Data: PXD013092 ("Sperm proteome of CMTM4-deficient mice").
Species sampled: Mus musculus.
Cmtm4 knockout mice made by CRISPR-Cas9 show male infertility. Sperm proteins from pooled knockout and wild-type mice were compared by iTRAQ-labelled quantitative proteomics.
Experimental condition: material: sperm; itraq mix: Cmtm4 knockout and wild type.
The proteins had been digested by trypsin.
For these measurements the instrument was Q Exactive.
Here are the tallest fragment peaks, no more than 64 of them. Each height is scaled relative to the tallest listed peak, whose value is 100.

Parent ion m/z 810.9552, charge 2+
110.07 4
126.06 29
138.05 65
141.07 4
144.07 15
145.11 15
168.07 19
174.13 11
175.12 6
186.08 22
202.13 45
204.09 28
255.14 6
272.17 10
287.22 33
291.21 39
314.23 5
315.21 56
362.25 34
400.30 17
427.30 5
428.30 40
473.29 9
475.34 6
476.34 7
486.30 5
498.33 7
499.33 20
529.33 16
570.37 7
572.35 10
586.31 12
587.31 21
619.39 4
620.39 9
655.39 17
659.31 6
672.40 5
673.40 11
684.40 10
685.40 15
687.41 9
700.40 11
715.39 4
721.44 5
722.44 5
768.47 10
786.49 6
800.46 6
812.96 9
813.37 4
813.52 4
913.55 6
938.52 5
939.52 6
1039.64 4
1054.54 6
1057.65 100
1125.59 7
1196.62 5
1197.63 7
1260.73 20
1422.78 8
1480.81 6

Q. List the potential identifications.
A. [iTRAQ4plex]-GILAADESTGSIAK[iTRAQ4plex]
Assignment confidence: 0.99

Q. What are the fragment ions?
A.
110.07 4 ?
126.06 29 ?
138.05 65 ?
141.07 4 ?
144.07 15 ?
145.11 15 cleaved tag
168.07 19 ?
174.13 11 a1
175.12 6 ?
186.08 22 ?
202.13 45 b1
204.09 28 ?
255.14 6 ?
272.17 10 ?
287.22 33 a2
291.21 39 y1
314.23 5 ?
315.21 56 b2
362.25 34 y2
400.30 17 a3
427.30 5 ?
428.30 40 b3
473.29 9 ?
475.34 6 y3
476.34 7 ?
486.30 5 ?
498.33 7 ?
499.33 20 b4
529.33 16 ?
570.37 7 b5
572.35 10 ?
586.31 12 ?
587.31 21 ?
619.39 4 y5
620.39 9 ?
655.39 17 ?
659.31 6 ?
672.40 5 ?
673.40 11 ?
684.40 10 ?
685.40 15 b6
687.41 9 ?
700.40 11 ?
715.39 4 ?
721.44 5 ?
722.44 5 ?
768.47 10 ?
786.49 6 ?
800.46 6 ?
812.96 9 ?
813.37 4 ?
813.52 4 ?
913.55 6 ?
938.52 5 ?
939.52 6 ?
1039.64 4 ?
1054.54 6 ?
1057.65 100 ?
1125.59 7 ?
1196.62 5 ?
1197.63 7 ?
1260.73 20 ?
1422.78 8 ?
1480.81 6 ?

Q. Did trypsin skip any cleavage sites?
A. Missed cleavages: none.

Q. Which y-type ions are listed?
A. y1, y2, y3 and y5.

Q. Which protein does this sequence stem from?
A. Fructose-bisphosphate aldolase A (Aldoa, P05064), residues 29 to 42; number of other genes with the same peptide: 1.